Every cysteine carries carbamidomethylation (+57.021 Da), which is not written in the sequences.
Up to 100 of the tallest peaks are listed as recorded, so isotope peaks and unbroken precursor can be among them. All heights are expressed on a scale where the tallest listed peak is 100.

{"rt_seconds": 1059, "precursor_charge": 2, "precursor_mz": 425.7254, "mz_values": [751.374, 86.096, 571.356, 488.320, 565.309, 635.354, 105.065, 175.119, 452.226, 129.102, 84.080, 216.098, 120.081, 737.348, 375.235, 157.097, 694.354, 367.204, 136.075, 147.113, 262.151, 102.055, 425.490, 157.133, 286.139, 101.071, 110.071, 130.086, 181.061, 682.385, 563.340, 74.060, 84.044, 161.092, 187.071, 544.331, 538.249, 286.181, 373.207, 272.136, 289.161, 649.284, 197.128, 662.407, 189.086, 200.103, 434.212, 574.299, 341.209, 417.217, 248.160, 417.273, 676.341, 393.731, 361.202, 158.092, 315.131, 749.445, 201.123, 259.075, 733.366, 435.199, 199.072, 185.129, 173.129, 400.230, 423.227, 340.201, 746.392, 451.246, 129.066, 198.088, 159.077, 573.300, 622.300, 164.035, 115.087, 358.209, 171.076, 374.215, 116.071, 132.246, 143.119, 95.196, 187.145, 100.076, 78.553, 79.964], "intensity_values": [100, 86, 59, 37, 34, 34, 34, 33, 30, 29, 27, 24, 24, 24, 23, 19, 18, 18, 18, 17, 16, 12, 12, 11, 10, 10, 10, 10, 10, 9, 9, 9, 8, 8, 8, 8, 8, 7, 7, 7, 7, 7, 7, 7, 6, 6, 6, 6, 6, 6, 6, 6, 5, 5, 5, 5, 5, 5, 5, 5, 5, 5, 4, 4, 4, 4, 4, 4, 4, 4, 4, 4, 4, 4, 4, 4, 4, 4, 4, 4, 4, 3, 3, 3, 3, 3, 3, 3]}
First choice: VGEIYNR, 99%
PTMs: none | Theoretical neutral mass: 849.4345 Da | Bonds covered: 6 of 6 | Organism: Toxoplasma gondii | Residues the ladder does not order: none
Fragment matches:
84.04 → Imm-E-H2O
86.10 → Imm-L/I
102.06 → Imm-E
129.10 → a(2)
136.08 → Imm-Y
157.10 → b(2)
158.09 → y(1)-NH3
175.12 → y(1)
272.14 → y(2)-NH3
286.14 → b(3)
289.16 → y(2)
417.22 → precursor-NH3++
434.21 → y(3)-H2O
435.20 → y(3)-NH3
452.23 → y(3)
565.31 → y(4)
694.35 → y(5)
733.37 → y(6)-H2O
751.37 → y(6)

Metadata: Species sampled: Toxoplasma gondii ME49. Conditions of this sample: strain: ME49; extract: in-gel tryptic digest. Digest: trypsin. MS instrument: Orbitrap Eclipse.